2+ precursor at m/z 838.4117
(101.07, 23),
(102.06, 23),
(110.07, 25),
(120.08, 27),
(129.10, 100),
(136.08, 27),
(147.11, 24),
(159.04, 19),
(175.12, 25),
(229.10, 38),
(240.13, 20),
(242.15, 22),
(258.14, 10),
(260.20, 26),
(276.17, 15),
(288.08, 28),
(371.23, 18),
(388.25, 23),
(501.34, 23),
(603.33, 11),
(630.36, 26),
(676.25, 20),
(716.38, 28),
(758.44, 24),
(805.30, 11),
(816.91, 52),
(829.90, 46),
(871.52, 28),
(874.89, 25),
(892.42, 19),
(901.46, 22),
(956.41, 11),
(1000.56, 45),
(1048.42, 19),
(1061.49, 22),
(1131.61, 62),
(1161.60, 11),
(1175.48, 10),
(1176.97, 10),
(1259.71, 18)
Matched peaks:
147.11  y1
260.20  y2
388.25  y3
501.34  y4
758.44  y6
871.52  y7
1000.56  y8
1131.61  y9
1259.71  y10
159.04  b1
288.08  b2
676.25  b5
805.30  b6
1175.48  b9
129.10  y1-H2O
371.23  y3-NH3
829.90  p-NH3++
240.13  int. EK-H2O
242.15  int. IQ
258.14  int. EK
101.07  imm(Q)
102.06  imm(E)
Assignment: [Carbamyl]-DEEKMEIQEIQLK
Conf.: 0.50
Close rivals: [Carbamyl]-DEEKMELQEIQLK - 0.50
The I/L forms fit the peaks equally well.
Measured neutral mass: 1674.809 Da

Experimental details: Source organism: Homo sapiens. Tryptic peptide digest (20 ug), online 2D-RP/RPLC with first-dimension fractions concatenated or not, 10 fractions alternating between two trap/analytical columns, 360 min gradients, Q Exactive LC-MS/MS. Recorded for this sample: fraction: 08. Protein digestion was performed with trypsin. Ions fragmented via HCD.